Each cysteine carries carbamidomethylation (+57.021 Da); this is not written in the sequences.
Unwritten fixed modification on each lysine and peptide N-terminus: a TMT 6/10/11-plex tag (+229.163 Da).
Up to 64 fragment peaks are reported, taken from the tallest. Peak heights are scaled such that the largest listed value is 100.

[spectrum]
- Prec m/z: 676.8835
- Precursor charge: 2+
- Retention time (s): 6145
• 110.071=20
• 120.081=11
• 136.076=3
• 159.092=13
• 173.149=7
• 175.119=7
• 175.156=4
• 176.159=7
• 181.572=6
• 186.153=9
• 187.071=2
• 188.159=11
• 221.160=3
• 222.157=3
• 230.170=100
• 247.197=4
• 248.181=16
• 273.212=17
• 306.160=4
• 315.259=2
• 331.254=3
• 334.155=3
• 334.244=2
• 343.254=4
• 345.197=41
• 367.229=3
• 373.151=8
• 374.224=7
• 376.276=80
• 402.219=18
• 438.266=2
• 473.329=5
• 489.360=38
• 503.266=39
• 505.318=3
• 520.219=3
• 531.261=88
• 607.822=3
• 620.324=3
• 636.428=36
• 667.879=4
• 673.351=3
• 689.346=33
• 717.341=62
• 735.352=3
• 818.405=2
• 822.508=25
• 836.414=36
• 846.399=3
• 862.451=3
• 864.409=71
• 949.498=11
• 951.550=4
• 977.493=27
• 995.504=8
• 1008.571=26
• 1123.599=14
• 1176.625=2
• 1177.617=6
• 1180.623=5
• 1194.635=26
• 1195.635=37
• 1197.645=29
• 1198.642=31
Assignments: [(376.276, "y_1 +K"), (489.360, "y_2 +I"), (636.428, "y_3 +F"), (822.508, "y_4 +W"), (951.550, "y_5 +E"), (1008.571, "y_6 +G"), (345.197, "b_1 +D"), (402.219, "b_2 +G"), (531.261, "b_3 +E"), (717.341, "b_4 +W"), (864.409, "b_5 +F"), (977.493, "b_6 +I"), (846.399, "b_5-H2O"), (374.224, "a_2"), (503.266, "a_3"), (689.346, "a_4"), (836.414, "a_5"), (949.498, "a_6"), (667.879, "parent-H2O^2+"), (187.071, "int GE"), (306.160, "int WF-CO"), (334.155, "int WF"), (373.151, "int GEW"), (520.219, "int GEWF"), (120.081, "imm F"), (159.092, "imm W"), (230.170, "cleaved tag")]
Likeliest peptide: DGEWFIK (confidence 99%)
Modified residues: only the fixed ones; Elemental formula: C59[13C]8H99N11[15N]2O16; Precursor mass error: -1.3 ppm; Backbone bonds with an ion: 6 of 6; From protein: Disks large-associated protein 3 (Dlgap3, Q6PFD5); Residues the ladder does not order: none

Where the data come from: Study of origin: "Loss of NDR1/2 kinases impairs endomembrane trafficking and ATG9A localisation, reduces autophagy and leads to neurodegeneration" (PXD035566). Biological source: Mus musculus. Experimental condition: strain: C57BL/6J background; material: hippocampus; time: postnatal day 20; extract: total proteome (phospho-enrichment flow-through), high-pH reversed-phase fraction; tmt mix: 5 control and 5 Ndr1/2 double knockout hippocampi; fraction: high-pH fraction 4. Enzyme used for proteolysis: trypsin. For these measurements the instrument was Orbitrap Eclipse and fragmentation was done by HCD.